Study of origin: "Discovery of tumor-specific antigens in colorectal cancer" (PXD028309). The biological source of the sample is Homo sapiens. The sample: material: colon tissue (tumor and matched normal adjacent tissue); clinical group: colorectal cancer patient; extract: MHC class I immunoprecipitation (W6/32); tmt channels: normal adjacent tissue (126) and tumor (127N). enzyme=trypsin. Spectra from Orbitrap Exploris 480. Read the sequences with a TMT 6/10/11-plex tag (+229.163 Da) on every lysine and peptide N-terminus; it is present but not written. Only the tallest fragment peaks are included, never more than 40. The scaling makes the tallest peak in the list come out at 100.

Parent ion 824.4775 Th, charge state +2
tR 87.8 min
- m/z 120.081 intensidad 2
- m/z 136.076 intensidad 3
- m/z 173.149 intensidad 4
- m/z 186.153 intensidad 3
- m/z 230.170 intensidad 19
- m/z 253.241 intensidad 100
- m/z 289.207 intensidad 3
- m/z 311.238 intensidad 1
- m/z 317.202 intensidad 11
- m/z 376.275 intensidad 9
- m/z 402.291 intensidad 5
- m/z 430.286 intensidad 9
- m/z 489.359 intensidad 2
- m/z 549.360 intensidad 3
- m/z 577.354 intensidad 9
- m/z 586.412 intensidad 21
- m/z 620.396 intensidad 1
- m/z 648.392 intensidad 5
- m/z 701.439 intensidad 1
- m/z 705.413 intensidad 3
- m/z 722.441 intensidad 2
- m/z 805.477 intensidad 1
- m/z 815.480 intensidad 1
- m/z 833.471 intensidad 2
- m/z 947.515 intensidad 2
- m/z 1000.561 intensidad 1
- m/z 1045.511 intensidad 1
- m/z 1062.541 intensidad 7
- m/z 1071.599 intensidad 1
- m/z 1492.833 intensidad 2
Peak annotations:
- 376.275: y1
- 489.359: y2
- 586.412: y3
- 701.439: y4
- 815.480: y5
- 1000.561: y7
- 1071.599: y8
- 317.202: b1
- 430.286: b2
- 577.354: b3
- 648.392: b4
- 705.413: b5
- 833.471: b6
- 947.515: b7
- 1062.541: b8
- 1045.511: b8-NH3
- 289.207: a1
- 402.291: a2
- 549.360: a3
- 620.396: a4
- 805.477: a6
- 120.081: imm F
- 230.170: whole tag
Proposed peptide: SIFAGQNDPLK (high, 99%)
Modified residues: only the fixed ones
Formula: C69[13C]8H124N16[15N]2O21
Share of listed intensity explained: 51%
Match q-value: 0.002
Organism: Homo sapiens
Specificity: one end was not made by the enzyme
Residues the ladder does not order: none